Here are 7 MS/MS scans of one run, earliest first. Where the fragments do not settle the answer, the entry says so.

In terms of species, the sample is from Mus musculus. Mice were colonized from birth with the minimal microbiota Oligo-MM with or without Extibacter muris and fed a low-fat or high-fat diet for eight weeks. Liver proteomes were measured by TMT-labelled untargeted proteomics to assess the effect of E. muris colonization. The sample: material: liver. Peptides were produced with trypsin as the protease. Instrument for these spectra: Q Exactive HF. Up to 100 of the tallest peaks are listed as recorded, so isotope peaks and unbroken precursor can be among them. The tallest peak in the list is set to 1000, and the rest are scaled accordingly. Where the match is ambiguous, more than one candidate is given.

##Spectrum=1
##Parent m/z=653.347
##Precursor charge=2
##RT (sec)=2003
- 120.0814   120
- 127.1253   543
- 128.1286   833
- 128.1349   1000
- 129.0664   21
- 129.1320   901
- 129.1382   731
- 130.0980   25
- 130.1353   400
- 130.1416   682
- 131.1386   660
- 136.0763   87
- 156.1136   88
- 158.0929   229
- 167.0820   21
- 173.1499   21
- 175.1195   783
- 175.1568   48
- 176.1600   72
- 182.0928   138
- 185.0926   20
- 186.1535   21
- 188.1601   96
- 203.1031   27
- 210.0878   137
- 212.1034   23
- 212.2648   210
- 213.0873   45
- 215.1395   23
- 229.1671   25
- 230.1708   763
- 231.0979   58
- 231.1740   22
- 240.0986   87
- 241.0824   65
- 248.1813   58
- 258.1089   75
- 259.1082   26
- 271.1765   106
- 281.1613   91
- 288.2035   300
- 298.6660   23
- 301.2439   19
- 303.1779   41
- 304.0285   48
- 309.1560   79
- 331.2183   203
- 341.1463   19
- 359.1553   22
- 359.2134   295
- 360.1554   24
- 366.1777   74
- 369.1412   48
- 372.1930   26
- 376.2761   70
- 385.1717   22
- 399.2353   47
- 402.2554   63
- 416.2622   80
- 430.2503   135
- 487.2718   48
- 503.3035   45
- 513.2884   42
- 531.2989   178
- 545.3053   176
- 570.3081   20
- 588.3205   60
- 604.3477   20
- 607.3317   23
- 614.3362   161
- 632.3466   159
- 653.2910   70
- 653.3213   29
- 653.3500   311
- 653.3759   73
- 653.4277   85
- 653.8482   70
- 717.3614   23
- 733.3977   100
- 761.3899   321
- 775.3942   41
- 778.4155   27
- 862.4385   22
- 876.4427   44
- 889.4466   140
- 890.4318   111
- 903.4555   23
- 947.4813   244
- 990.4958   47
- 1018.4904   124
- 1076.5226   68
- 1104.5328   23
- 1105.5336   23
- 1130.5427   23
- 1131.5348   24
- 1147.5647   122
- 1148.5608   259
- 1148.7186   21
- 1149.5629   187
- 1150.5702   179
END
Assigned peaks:
175.1195 y1
288.2035 y2
416.2622 y3
545.3053 y4
775.3942 y6
876.4427 y7
947.4813 y8
359.2134 b1
430.2503 b2
531.2989 b3
632.3466 b4
761.3899 b5
890.4318 b6
1018.4904 b7
158.0929 y1-NH3
271.1765 y2-NH3
399.2353 y3-NH3
513.2884 b3-H2O
614.3362 b4-H2O
331.2183 a1
402.2554 a2
503.3035 a3
604.3477 a4
733.3977 a5
862.4385 a6
990.4958 a7
653.3500 precursor++
185.0926 int. TT-H2O
203.1031 int. TT
213.0873 int. TE-H2O
231.0979 int. TE
258.1089 int. Q[Deamidated]Q
230.1708 intact tag
127.1253 reporter
128.1286 reporter
128.1349 reporter
129.1320 reporter
129.1382 reporter
130.1353 reporter
130.1416 reporter
131.1386 reporter
231.1740 intact tag isotope
653.8482 precursor++ isotope
Ranking:
1) [TMT6plex]-EATTEQ[Deamidated]QLR: 95%
Monoisotopic mass: 1304.6775 Da; Explained intensity: 76%; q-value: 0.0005; Organism: Mus musculus; Neutral mass: 1304.679 Da

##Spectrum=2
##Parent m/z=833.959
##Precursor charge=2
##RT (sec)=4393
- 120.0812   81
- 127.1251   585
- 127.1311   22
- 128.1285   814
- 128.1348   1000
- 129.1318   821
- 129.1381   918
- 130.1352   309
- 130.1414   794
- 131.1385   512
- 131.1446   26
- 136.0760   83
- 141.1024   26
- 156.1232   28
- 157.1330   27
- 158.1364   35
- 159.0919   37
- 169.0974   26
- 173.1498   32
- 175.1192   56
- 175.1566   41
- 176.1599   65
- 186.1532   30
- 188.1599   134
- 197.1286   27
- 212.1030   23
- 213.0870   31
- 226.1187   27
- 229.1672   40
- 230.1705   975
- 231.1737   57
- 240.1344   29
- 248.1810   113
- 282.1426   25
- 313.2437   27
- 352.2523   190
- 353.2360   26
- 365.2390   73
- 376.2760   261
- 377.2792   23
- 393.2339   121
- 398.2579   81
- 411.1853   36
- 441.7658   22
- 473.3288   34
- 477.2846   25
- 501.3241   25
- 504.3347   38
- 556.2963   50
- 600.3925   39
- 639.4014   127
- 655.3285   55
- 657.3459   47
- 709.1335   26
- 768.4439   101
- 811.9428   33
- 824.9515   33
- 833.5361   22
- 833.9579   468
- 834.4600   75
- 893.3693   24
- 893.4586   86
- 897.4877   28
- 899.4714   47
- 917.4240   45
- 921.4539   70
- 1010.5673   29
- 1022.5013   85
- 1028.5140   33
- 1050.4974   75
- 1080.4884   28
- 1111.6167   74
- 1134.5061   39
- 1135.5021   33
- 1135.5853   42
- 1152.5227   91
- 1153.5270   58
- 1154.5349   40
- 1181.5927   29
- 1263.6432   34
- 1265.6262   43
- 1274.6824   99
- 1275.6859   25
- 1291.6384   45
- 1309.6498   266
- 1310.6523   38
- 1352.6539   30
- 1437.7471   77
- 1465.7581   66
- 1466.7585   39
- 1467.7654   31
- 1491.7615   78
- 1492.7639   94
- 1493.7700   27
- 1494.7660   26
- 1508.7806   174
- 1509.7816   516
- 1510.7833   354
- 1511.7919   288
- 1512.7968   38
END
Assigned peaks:
376.2760 y1
504.3347 y2
768.4439 y4
897.4877 y5
1010.5673 y6
1111.6167 y7
1274.6824 y8
393.2339 b1
556.2963 b2
657.3459 b3
899.4714 b5
1050.4974 b6
1291.6384 b8
600.3925 y3-NH3
365.2390 a1
1022.5013 a6
1263.6432 a8
824.9515 precursor-H2O++
833.9579 precursor++
136.0760 imm Y
230.1705 intact tag
127.1251 reporter
127.1311 reporter
128.1285 reporter
128.1348 reporter
129.1318 reporter
129.1381 reporter
130.1352 reporter
130.1414 reporter
131.1385 reporter
131.1446 reporter
231.1737 intact tag isotope
377.2792 y1 isotope
834.4600 precursor++ isotope
1275.6859 y8 isotope
Ranking:
1) [TMT6plex]-YYTLEEIQK[TMT6plex], carrying a sodium ion in place of a proton (+21.982 Da) at an undetermined site: 90%
Organism: Mus musculus; Neutral mass: 1665.903 Da

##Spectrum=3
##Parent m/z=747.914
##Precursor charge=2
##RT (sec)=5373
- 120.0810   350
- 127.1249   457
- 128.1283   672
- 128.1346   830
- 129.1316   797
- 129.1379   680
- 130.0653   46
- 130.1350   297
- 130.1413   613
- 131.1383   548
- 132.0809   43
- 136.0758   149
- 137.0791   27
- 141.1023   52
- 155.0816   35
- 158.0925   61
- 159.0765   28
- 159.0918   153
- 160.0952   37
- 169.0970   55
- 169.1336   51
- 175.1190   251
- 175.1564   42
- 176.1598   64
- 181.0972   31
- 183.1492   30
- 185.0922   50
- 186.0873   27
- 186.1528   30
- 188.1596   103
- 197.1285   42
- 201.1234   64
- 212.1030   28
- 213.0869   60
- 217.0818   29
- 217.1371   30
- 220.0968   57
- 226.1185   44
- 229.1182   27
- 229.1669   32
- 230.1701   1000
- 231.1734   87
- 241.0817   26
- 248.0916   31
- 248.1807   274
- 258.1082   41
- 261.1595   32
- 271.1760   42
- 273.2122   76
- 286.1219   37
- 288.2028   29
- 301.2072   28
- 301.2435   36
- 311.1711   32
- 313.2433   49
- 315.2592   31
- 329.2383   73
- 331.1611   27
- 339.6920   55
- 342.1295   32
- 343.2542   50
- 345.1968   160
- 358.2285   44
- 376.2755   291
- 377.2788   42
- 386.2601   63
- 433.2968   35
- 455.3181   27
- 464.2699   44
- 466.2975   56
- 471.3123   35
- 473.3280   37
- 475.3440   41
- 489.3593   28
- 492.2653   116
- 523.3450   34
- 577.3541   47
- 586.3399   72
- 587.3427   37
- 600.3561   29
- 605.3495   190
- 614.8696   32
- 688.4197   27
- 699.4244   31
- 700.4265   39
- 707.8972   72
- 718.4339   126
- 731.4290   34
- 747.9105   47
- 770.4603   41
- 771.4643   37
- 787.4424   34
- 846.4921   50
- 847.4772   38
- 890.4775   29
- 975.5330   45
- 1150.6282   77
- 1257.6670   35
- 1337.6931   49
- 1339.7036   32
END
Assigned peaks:
175.1190 y1
288.2028 y2
890.4775 y7
1150.6282 y9
345.1968 b1
492.2653 b2
605.3495 b3
718.4339 b4
846.4921 b5
975.5330 b6
158.0925 y1-NH3
271.1760 y2-NH3
700.4265 b4-H2O
464.2699 a2
577.3541 a3
747.9105 precursor++
120.0810 imm F
230.1701 intact tag
127.1249 reporter
128.1283 reporter
128.1346 reporter
129.1316 reporter
129.1379 reporter
130.1350 reporter
130.1413 reporter
131.1383 reporter
231.1734 intact tag isotope
Ranking:
1) [TMT6plex]-DFLLQQ[Deamidated]TMLR: 75%
2) [TMT6plex]-DFLLQ[Deamidated]QTMLR: 25%
The doubt is over which residue is modified.
Organism: Mus musculus; Neutral mass: 1493.813 Da

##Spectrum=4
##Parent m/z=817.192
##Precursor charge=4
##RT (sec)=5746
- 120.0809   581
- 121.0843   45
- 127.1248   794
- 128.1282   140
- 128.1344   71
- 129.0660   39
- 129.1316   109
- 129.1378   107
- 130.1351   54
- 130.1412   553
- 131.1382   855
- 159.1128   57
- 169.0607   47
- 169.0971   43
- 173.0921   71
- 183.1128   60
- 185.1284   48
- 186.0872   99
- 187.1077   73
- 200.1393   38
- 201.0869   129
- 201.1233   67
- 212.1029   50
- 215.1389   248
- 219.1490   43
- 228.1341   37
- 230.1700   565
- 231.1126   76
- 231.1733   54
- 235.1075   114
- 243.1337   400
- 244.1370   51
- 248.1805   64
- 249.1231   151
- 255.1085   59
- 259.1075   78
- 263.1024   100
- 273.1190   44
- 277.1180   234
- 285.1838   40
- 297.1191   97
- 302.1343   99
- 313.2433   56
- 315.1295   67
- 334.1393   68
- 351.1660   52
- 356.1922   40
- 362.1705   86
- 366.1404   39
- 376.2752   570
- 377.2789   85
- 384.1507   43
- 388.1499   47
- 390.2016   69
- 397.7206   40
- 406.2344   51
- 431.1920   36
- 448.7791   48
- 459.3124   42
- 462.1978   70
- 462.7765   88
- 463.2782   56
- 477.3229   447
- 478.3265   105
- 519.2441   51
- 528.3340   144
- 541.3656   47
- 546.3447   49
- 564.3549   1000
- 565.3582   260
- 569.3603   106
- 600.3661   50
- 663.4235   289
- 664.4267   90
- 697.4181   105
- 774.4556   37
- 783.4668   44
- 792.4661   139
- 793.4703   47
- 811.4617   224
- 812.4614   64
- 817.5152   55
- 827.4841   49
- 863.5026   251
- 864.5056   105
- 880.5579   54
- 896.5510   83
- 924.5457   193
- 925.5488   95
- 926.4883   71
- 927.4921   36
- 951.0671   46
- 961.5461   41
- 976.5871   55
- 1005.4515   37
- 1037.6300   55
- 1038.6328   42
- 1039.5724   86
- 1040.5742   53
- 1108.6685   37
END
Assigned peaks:
376.2752 y1
477.3229 y2
564.3549 y3
663.4235 y4
792.4661 y5
863.5026 y6
976.5871 y7
243.1337 b2
390.2016 b3
519.2441 b4
1005.4515 b9
459.3124 y2-H2O
546.3447 y3-H2O
774.4556 y5-H2O
215.1389 a2
159.1128 int. SV-CO
169.0971 int. SV-H2O
173.0921 int. AE-CO
185.1284 int. IA
186.0872 int. GQ
187.1077 int. SV
200.1393 int. NL-CO
201.0869 int. AE
212.1029 int. PN
228.1341 int. NL
235.1075 int. DF-CO
249.1231 int. EF-CO
255.1085 int. GQS-H2O
259.1075 int. EF-H2O
263.1024 int. DF
273.1190 int. GQS
277.1180 int. EF
297.1191 int. EGQ-H2O
302.1343 int. SVD
315.1295 int. EGQ
334.1393 int. FEG
356.1922 int. QNL
362.1705 int. VDF
462.1978 int. FEGQ
569.3603 int. PNK[TMT6plex]
600.3661 int. NK[TMT6plex]Q
697.4181 int. PNK[TMT6plex]Q
811.4617 int. PNK[TMT6plex]QN
924.5457 int. PNK[TMT6plex]QNL
120.0809 imm F
230.1700 intact tag
127.1248 reporter
128.1282 reporter
128.1344 reporter
129.1316 reporter
129.1378 reporter
130.1351 reporter
130.1412 reporter
131.1382 reporter
121.0843 imm F isotope
231.1733 intact tag isotope
244.1370 b2 isotope
377.2789 y1 isotope
478.3265 y2 isotope
565.3582 y3 isotope
664.4267 y4 isotope
793.4703 y5 isotope
812.4614 int. PNK[TMT6plex]QN isotope
864.5056 y6 isotope
925.5488 int. PNK[TMT6plex]QNL isotope
Ranking:
1) IEFEGQSVDFVDPNK[TMT6plex]QNLIAEVSTK[TMT6plex]: 99%
Monoisotopic mass: 3264.7284 Da; Explained intensity: 85%; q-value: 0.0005; Organism: Mus musculus; Neutral mass: 3264.739 Da

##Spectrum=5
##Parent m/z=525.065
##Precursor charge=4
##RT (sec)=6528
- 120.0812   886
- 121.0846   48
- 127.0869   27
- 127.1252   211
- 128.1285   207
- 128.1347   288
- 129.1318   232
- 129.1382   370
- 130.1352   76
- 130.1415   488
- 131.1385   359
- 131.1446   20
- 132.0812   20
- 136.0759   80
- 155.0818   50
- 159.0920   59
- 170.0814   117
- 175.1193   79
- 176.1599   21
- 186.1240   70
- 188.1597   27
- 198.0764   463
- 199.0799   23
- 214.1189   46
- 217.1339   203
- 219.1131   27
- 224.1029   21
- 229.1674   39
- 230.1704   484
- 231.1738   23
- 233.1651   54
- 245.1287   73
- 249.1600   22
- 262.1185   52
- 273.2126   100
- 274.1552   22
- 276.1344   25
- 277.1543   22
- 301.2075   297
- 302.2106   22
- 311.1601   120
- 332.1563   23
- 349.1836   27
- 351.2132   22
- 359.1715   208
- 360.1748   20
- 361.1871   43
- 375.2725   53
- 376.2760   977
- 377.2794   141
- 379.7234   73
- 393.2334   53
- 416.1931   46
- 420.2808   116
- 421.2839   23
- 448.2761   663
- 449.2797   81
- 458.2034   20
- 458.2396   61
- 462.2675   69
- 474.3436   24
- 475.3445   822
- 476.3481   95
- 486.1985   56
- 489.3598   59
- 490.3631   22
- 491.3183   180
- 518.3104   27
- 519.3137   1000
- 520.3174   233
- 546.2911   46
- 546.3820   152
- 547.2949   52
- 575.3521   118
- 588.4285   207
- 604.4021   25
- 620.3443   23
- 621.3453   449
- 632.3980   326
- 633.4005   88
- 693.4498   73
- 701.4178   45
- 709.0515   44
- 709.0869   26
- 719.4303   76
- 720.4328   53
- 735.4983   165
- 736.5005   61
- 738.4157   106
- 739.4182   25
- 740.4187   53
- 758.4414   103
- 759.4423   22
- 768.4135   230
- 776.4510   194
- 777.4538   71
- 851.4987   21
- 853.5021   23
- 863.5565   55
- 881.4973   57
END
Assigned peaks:
376.2760 y1
475.3445 y2
588.4285 y3
735.4983 y4
863.5565 y5
301.2075 b1
448.2761 b2
519.3137 b3
632.3980 b4
719.4303 b5
776.4510 b6
701.4178 b5-H2O
758.4414 b6-H2O
273.2126 a1
420.2808 a2
491.3183 a3
604.4021 a4
127.0869 int. GP-CO
155.0818 int. GP
186.1240 int. NV-CO
214.1189 int. NV
217.1339 int. PF-CO
219.1131 int. FA
245.1287 int. PF
262.1185 int. FN
276.1344 int. QF
359.1715 int. PFN
361.1871 int. FNV
416.1931 int. GPFN
458.2396 int. PFNV
120.0812 imm F
230.1704 intact tag
127.1252 reporter
128.1285 reporter
128.1347 reporter
129.1318 reporter
129.1382 reporter
130.1352 reporter
130.1415 reporter
131.1385 reporter
131.1446 reporter
121.0846 imm F isotope
231.1738 intact tag isotope
302.2106 b1 isotope
360.1748 int. PFN isotope
377.2794 y1 isotope
421.2839 a2 isotope
449.2797 b2 isotope
476.3481 y2 isotope
520.3174 b3 isotope
633.4005 b4 isotope
720.4328 b5 isotope
736.5005 y4 isotope
759.4423 b6-H2O isotope
777.4538 b6 isotope
Ranking:
1) [TMT6plex]-AFAISGPFNVQFLVK[TMT6plex] isolated at M+1: 98%
Monoisotopic mass: 2095.2236 Da; Explained intensity: 77%; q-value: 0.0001; Organism: Mus musculus; Neutral mass: 2096.231 Da (M+1 peak)

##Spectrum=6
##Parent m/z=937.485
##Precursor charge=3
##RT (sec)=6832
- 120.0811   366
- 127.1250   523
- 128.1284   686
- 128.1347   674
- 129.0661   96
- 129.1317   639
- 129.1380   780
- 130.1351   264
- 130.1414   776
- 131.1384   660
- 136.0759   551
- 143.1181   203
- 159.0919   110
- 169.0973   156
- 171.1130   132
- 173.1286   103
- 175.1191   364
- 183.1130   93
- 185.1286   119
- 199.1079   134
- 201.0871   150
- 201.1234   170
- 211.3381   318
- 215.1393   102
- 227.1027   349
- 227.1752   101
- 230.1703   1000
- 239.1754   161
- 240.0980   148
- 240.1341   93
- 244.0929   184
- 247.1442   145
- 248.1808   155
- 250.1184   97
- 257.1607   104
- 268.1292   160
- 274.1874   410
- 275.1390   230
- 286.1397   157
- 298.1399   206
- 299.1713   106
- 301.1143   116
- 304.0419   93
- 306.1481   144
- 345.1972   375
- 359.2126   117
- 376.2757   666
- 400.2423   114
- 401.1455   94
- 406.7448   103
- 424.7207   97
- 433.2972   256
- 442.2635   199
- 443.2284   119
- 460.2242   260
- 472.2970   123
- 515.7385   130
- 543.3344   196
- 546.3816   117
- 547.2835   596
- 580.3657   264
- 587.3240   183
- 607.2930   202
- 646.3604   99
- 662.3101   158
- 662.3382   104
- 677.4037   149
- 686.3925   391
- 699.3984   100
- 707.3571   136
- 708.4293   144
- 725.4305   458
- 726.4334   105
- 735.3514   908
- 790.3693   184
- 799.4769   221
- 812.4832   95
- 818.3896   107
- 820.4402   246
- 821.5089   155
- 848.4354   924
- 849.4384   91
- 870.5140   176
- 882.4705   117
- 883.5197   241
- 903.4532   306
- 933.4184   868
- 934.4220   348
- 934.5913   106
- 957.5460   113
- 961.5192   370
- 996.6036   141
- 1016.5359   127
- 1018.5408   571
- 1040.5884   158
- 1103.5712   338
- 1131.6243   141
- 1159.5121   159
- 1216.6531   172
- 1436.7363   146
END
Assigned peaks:
175.1191 y1
274.1874 y2
547.2835 y5
662.3101 y6
790.3693 y7
903.4532 y8
1016.5359 y9
1103.5712 y10
1216.6531 y11
1436.7363 y13
345.1972 b1
460.2242 b2
607.2930 b3
735.3514 b4
848.4354 b5
961.5192 b6
1018.5408 b7
1131.6243 b8
257.1607 y2-NH3
443.2284 y4-NH3
707.3571 a4
820.4402 a5
268.1292 int. GEV-H2O
286.1397 int. GEV
299.1713 int. GIQ
301.1143 int. QDG
442.2635 int. SLLQ
120.0811 imm F
136.0759 imm Y
230.1703 intact tag
127.1250 reporter
128.1284 reporter
128.1347 reporter
129.1317 reporter
129.1380 reporter
130.1351 reporter
130.1414 reporter
131.1384 reporter
849.4384 b5 isotope
Ranking:
1) [TMT6plex]-N[Deamidated]DFQLIGIQDGYLSLLQDSGEVR: 99%
Monoisotopic mass: 2809.4337 Da; Explained intensity: 58%; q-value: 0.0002; Organism: Mus musculus; Neutral mass: 2809.433 Da

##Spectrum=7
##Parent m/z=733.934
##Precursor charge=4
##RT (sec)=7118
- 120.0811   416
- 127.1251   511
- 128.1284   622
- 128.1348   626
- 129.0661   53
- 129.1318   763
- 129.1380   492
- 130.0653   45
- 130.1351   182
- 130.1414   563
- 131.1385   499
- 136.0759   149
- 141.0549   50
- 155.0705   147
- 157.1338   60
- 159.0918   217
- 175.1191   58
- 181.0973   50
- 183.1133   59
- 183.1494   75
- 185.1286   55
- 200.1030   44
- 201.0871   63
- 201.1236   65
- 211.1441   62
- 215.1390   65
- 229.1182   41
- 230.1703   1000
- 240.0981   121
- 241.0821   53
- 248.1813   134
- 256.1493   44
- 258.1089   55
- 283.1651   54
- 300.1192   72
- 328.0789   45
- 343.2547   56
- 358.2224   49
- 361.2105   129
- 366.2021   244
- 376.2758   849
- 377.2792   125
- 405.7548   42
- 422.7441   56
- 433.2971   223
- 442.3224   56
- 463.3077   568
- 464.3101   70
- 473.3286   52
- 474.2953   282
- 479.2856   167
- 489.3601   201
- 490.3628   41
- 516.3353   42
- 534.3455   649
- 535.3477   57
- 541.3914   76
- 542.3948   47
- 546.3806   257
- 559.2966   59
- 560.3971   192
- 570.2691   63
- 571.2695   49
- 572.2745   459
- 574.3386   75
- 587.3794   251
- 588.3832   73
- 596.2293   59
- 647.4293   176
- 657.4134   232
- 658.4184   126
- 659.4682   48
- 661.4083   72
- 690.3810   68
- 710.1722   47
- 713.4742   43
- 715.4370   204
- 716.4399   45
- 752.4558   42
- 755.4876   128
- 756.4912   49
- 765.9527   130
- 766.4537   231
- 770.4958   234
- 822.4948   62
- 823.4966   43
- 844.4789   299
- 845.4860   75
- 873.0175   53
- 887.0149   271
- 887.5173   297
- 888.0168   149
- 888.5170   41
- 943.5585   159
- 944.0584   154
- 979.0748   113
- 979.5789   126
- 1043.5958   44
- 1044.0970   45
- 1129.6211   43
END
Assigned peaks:
376.2758 y1
463.3077 y2
534.3455 y3
647.4293 y4
361.2105 b1
474.2953 b2
587.3794 b3
715.4370 b4
844.4789 b5
765.9527 b9++
822.4948 b10++
887.0149 b11++
943.5585 b12++
979.0748 b13++
1043.5958 b14++
516.3353 y3-H2O
479.2856 y7-H2O++
574.3386 int. SEK[TMT6plex]
713.4742 int. K[TMT6plex]LEL
230.1703 intact tag
127.1251 reporter
128.1284 reporter
128.1348 reporter
129.1318 reporter
129.1380 reporter
130.1351 reporter
130.1414 reporter
131.1385 reporter
377.2792 y1 isotope
464.3101 y2 isotope
535.3477 y3 isotope
588.3832 b3 isotope
716.4399 b4 isotope
766.4537 b9++ isotope
845.4860 b5 isotope
887.5173 b11++ isotope
888.0168 b11++ 2nd isotope
888.5170 b11++ 3rd isotope
944.0584 b12++ isotope
979.5789 b13++ isotope
1044.0970 b14++ isotope
Ranking:
1) [TMT6plex]-MLLQELSEK[TMT6plex]LELAEQALASK[TMT6plex] isolated at M+1: 99%
Monoisotopic mass: 2930.6971 Da; Explained intensity: 66%; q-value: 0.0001; Organism: Mus musculus; Neutral mass: 2931.707 Da (M+1 peak)